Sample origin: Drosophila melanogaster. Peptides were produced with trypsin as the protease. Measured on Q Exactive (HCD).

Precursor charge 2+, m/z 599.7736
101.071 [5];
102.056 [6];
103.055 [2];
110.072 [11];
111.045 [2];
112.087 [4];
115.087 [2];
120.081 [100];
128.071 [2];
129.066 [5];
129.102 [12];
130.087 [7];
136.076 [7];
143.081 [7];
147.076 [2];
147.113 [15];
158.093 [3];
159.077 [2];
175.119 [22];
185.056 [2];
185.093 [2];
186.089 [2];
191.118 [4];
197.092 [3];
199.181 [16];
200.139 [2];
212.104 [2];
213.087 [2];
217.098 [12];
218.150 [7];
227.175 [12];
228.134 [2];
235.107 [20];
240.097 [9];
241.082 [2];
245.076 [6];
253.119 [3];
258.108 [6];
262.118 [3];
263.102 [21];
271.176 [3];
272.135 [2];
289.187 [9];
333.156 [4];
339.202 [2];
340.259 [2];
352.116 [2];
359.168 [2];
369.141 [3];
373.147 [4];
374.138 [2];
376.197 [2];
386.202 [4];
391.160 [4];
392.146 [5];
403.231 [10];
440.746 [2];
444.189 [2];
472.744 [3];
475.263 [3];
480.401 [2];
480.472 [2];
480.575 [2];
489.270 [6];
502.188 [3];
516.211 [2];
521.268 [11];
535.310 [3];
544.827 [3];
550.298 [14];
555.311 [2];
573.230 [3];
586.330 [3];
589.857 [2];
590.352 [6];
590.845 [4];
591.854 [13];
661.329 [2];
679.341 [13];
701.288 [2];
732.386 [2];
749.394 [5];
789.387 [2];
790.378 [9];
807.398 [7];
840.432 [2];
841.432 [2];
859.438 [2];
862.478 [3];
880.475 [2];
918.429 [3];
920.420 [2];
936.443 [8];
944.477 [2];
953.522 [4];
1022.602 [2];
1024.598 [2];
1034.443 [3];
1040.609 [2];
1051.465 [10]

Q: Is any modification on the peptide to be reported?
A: Negative.

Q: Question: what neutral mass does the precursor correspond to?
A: Result 1197.533 Da; calc: (m/z − 1.00728) × 2.

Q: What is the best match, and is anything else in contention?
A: FDEQEFNAAK
Confidence in the match: confident

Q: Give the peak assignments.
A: Q immonium at 101.071, E immonium at 102.056, int(AA-CO) at 115.087, F immonium at 120.081, y1-H2O at 129.102, y1-NH3 at 130.087, int(AA) at 143.081, y1 at 147.113, int(NA-CO) at 158.093, int(NA) at 186.089, y2-H2O at 200.139, y2 at 218.150, a2 at 235.107, int(EQ-H2O) at 240.097, int(DE) at 245.076, int(EQ) at 258.108, int(FN) at 262.118, b2 at 263.102, y3-H2O at 271.176, y3 at 289.187, int(FNA) at 333.156, int(EFN-H2O) at 373.147, b3-H2O at 374.138, y4-NH3 at 386.202, int(EFN) at 391.160, b3 at 392.146, y4 at 403.231, b4-H2O at 502.188, y5 at 550.298, y6-H2O at 661.329, y6 at 679.341, y7-H2O at 789.387, y7-NH3 at 790.378, y7 at 807.398, y8-H2O at 918.429, y8 at 936.443, y9-NH3 at 1034.443, y9 at 1051.465

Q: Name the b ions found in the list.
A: b2 and b3.

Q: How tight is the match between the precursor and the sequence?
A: The mass error is +2.0 ppm, as the calculated m/z is 599.7724.

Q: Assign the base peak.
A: The signal at m/z 120.081 is annotated F immonium: the immonium ion of phenylalanine.